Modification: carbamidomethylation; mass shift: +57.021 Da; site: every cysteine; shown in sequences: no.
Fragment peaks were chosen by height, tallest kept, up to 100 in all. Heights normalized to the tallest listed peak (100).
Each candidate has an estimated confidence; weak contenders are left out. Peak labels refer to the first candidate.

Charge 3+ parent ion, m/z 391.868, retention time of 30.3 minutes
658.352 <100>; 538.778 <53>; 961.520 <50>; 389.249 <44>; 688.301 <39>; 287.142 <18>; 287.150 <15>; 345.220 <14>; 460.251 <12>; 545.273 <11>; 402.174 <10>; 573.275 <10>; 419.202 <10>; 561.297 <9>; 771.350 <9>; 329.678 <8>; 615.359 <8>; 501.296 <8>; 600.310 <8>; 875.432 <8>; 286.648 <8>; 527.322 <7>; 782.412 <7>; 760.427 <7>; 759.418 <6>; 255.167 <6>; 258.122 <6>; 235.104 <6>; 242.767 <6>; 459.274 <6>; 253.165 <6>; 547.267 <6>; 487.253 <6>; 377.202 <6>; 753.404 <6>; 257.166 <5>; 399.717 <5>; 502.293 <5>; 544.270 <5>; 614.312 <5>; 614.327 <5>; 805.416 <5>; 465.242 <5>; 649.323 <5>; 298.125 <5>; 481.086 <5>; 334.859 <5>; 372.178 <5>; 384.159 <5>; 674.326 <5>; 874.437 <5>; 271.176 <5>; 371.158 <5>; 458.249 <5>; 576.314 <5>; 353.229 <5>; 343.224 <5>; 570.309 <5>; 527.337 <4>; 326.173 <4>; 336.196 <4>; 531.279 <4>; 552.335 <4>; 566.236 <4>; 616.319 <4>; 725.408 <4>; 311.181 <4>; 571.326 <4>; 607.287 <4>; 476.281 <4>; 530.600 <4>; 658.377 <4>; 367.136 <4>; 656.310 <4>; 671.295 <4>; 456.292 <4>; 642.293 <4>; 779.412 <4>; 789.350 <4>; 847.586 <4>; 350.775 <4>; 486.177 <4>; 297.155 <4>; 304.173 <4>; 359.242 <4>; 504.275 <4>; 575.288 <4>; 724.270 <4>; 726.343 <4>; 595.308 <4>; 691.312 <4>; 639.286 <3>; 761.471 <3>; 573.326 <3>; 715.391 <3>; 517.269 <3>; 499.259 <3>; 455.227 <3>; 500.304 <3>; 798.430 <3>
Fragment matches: 389.249 = y_3, 504.275 = y_4, 561.297 = y_5, 658.352 = y_6, 329.678 = y_6++, 961.520 = y_8, 538.778 = y_9++, 271.176 = y_2-NH3, 487.253 = y_4-NH3, 544.270 = y_5-NH3, 311.181 = int. RPG, 419.202 = int. DFR, 458.249 = int. FRPG
Assignment: PDFRPGDTLR (near certain, 98%)
Modified residues: none | Calculated mass: 1172.5938 Da | Matched intensity: 37% | Bonds covered: 6 of 9 | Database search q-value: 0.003 | Source protein: Large ribosomal subunit protein bL19 (rplS, P58167) | Residues: 24-33 | Taxon: Caulobacter vibrioides | Peptide ends: one end was not made by the enzyme | Residues the ladder does not order: F3-R4, T8-R10

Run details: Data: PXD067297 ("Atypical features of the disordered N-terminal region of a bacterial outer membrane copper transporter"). The material is from Caulobacter vibrioides NA1000. For digestion, trypsin was used. MS/MS acquired on timsTOF Pro.